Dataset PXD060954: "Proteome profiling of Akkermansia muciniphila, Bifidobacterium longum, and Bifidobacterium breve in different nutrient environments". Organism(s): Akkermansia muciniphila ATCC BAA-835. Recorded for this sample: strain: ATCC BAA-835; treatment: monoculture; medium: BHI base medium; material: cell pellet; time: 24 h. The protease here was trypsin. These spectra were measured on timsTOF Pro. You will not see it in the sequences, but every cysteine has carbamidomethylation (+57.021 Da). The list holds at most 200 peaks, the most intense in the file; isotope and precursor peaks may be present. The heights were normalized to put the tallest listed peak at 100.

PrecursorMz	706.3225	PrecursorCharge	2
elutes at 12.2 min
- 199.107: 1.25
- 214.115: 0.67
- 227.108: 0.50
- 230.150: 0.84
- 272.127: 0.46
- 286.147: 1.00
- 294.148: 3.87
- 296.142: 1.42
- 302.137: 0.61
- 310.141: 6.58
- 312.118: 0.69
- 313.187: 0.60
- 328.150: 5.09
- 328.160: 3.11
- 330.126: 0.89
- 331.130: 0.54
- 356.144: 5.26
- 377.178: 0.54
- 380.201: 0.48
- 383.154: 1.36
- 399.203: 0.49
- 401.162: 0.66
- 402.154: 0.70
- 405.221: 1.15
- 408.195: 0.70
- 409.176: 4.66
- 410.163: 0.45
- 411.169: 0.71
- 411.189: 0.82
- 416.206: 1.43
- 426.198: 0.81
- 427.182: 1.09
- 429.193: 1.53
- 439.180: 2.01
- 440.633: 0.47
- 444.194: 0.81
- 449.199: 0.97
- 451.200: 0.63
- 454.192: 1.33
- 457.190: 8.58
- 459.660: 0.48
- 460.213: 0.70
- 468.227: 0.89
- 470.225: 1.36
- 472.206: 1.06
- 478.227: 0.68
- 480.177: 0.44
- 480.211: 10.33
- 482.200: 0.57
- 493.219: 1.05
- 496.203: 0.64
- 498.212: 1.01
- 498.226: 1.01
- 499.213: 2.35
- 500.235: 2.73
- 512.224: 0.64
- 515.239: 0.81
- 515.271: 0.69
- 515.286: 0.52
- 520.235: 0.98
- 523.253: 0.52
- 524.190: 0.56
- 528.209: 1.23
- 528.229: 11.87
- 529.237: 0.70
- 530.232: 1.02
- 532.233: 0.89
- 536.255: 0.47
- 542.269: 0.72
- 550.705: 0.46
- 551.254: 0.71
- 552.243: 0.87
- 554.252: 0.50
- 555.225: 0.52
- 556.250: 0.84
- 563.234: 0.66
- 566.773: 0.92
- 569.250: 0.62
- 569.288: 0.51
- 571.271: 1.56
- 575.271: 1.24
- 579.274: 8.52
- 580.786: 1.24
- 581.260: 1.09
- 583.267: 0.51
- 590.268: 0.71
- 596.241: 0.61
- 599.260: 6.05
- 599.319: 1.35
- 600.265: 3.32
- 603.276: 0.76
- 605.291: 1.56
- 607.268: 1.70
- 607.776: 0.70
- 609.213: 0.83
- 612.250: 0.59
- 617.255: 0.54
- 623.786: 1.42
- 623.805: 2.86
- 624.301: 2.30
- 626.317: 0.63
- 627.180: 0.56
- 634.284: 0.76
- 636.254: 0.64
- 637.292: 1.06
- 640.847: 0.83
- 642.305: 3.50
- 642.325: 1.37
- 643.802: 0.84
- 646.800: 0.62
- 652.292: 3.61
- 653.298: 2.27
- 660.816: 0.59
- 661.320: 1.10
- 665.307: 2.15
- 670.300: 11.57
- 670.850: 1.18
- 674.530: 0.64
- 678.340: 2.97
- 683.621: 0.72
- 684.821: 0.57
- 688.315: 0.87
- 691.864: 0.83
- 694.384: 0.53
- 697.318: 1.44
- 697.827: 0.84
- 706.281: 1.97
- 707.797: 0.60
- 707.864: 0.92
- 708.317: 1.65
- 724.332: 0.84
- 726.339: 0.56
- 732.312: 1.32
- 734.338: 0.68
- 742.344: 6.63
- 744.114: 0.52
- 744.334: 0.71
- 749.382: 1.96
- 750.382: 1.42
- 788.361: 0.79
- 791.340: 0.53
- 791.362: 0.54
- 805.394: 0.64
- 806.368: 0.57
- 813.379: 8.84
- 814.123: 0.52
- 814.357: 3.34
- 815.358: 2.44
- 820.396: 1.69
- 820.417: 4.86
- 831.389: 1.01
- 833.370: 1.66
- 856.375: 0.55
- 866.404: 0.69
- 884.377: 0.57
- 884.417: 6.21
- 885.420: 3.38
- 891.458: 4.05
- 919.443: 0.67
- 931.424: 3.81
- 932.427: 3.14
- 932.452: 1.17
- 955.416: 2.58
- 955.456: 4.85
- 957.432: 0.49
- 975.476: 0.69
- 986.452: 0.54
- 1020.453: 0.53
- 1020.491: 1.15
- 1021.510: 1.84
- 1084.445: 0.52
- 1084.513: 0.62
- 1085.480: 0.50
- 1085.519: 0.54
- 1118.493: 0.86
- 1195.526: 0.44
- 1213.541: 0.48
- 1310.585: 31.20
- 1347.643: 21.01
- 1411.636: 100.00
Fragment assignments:
  294.148 y2 +M(ox)K
  409.176 y3 +D
  480.211 y4 +A
  579.274 y5 +V
  742.344 y6 +Y
  813.379 y7 +A
  884.417 y8 +A
  955.456 y9 +A
  478.227 y9++
  1084.513 y10 +E
  1213.541 y11 +E
  607.268 y11++
  1310.585 y12 +P
  199.107 b2 +TP
  328.150 b3 +E
  457.190 b4 +E
  528.229 b5 +A
  599.260 b6 +A
  670.300 b7 +A
  833.370 b8 +Y
  932.452 b9 +V
  1118.493 b11 +AD
  230.150 y2-CH4SO
  678.340 y6-CH4SO
  724.332 y6-H2O
  749.382 y7-CH4SO
  820.417 y8-CH4SO
  866.404 y8-H2O
  891.458 y9-CH4SO
  1020.491 y10-CH4SO
  1195.526 y11-H2O
  575.271 y11-CH4SO++
  646.800 y12-H2O++
  310.141 b3-H2O
  439.180 b4-H2O
  581.260 b6-H2O
  652.292 b7-H2O
  500.235 a5
  571.271 a6
  642.305 a7
  697.318 prec-H2O++
  1411.636 prec
  312.118 internal EEA-H2O
  330.126 internal EEA
  356.144 internal PEE
  427.182 internal PEEA
  449.199 internal YVAD
  529.237 b5 iso1
  600.265 b6 iso1
  653.298 b7-H2O iso1
  750.382 y7-CH4SO iso1
  885.420 y8 iso1
  1085.519 y10 iso1
Matches: {"TPEEAAAYVADM(ox)K": 0.99}
Modified residues: oxidation on M12 | Elemental formula: C60H94N14O23S | Precursor error: -2.3 ppm | Intensity explained: 68% | Backbone bonds with an ion: 11 of 12 | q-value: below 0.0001 | Species: Akkermansia muciniphila | Neutral mass: 1410.630 Da